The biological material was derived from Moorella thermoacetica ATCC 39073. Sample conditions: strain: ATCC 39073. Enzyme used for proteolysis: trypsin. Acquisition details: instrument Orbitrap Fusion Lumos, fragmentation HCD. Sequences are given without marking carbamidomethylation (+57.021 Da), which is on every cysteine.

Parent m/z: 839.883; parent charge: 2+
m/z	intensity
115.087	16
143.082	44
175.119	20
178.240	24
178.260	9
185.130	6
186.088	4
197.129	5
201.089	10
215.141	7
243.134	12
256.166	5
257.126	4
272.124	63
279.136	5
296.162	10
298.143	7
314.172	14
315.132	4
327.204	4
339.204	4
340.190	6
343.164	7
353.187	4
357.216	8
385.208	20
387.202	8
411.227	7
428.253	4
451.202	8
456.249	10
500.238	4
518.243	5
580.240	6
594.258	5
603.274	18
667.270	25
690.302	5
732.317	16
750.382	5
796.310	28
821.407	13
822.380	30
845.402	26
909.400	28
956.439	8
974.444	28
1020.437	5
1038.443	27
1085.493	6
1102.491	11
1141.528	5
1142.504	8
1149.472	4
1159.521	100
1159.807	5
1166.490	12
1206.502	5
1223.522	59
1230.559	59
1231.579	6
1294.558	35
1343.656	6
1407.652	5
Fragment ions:
a2+ 115.087
b2+ 143.082
y1+ 175.119
int(LA) 185.130
int(GQ) 186.088
int(AE) 201.089
int(EL-CO) 215.141
int(EL) 243.134
int(AGQ) 257.126
b3+ 272.124
int(AEL-H2O) 296.162
int(AEL) 314.172
int(GQE) 315.132
a4+ 357.216
b4+ 385.208
y3-CH4SO+ 387.202
a5+ 428.253
y3+ 451.202
b5+ 456.249
int(QELE) 500.238
y4+ 580.240
y5-CH4SO+ 603.274
y5+ 667.270
y6-CH4SO+ 732.317
y6+ 796.310
y7-CH4SO+ 845.402
y7+ 909.400
y8-CH4SO+ 974.444
y8-H2O+ 1020.437
y8+ 1038.443
y9-NH3+ 1149.472
y10-CH4SO+ 1159.521
y9+ 1166.490
y10-NH3+ 1206.502
y10+ 1223.522
y11-CH4SO+ 1230.559
y11+ 1294.558
y12+ 1407.652
Best match: AAELAGQELESEM(ox)ER
Conf.: secure
Close rivals: none found
Formula: C67H111N19O29S; Monoisotopic mass: 1677.7516 Da; Bonds covered: 12 of 14; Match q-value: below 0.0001; Neutral mass: 1677.751 Da; Stretches of unproven order: M13-E14